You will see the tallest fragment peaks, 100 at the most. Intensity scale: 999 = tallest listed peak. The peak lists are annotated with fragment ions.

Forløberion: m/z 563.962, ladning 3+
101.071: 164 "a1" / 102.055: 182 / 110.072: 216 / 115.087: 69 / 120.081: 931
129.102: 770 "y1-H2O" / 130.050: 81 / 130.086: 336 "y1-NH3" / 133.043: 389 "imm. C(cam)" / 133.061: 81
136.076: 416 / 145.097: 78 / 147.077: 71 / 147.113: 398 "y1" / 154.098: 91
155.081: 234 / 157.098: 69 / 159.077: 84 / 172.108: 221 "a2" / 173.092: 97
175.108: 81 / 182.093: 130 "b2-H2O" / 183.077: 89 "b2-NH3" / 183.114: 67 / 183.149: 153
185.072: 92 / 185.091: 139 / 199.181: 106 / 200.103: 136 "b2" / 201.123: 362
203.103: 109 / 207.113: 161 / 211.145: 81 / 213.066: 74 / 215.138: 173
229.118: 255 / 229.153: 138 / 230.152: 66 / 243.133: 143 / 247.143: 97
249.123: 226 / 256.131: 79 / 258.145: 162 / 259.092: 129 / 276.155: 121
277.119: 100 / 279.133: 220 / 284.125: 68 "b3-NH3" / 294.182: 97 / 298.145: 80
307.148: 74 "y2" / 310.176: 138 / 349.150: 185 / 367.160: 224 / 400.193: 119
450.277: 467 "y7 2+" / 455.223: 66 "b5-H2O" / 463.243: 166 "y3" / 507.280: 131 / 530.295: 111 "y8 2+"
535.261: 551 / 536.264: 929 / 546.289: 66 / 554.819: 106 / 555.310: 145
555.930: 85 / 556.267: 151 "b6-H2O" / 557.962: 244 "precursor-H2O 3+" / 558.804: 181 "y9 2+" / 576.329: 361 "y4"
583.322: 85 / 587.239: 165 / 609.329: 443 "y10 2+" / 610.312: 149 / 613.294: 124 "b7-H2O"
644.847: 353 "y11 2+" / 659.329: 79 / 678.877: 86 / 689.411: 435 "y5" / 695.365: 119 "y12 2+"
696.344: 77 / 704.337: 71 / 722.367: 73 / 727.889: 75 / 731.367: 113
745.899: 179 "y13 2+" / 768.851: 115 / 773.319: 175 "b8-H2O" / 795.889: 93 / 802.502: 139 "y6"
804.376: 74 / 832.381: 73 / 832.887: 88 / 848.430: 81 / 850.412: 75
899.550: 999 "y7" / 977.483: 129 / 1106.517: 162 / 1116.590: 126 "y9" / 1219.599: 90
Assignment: QATTATGC(cam)PLLIRC(cam)K
Chance of being right: 0.99
Modified residues: carbamidomethylation on C8 and carbamidomethylation on C14; Chemical formula: C70H124N22O22S2; Monoisotopic mass: 1688.8702 Da; Share of listed intensity explained: 41%; Bond coverage: 13 of 14; Source protein: Phosphatidylinositol-3-phosphate phosphatase MTMR7 (MTMR7, Q9Y216); Residues: 61-75; Protein's organism: Homo sapiens

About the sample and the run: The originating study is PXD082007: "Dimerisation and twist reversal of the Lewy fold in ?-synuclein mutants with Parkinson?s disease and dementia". The origin of the sample is Homo sapiens. Experimental condition: material: brain; extract: sarkosyl-insoluble fraction; method: label-free LC-MS/MS, Q Exactive Plus. Digested with trypsin. Dissociation method: HCD.